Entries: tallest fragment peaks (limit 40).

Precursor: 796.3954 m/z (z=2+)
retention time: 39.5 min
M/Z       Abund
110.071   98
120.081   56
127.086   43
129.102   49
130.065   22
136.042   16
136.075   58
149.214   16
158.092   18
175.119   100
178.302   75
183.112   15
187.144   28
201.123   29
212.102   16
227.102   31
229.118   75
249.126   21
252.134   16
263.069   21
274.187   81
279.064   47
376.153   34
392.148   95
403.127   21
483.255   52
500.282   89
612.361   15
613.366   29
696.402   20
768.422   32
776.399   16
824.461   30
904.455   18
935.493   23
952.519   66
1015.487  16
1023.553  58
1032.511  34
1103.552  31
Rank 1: LDM(+15.99)LAQQM(+31.99)LPEVR (prob. 90%)
PTMs: oxidation on M3 and dioxidation on M8
Chemical formula: C66H114N18O23S2
Precursor error: +1.1 ppm
Cleavages seen: 10 of 12
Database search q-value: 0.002
Protein's organism: Scylla paramamosain
Labelled peaks: 158.092 -> y1-NH3 | 175.119 -> y1 | 201.123 -> a2 | 229.118 -> b2 | 274.187 -> y2 | 376.153 -> b3 | 483.255 -> y4-NH3 | 500.282 -> y4 | 613.366 -> y5 | 776.399 -> y6 | 904.455 -> y7 | 1015.487 -> y8-NH3 | 1032.511 -> y8 | 1103.552 -> y9

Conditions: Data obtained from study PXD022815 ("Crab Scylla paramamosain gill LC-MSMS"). Sample species: Scylla paramamosain. Digestion: trypsin. Mass spectrometer: Orbitrap Fusion Lumos. Fragmentation method: HCD.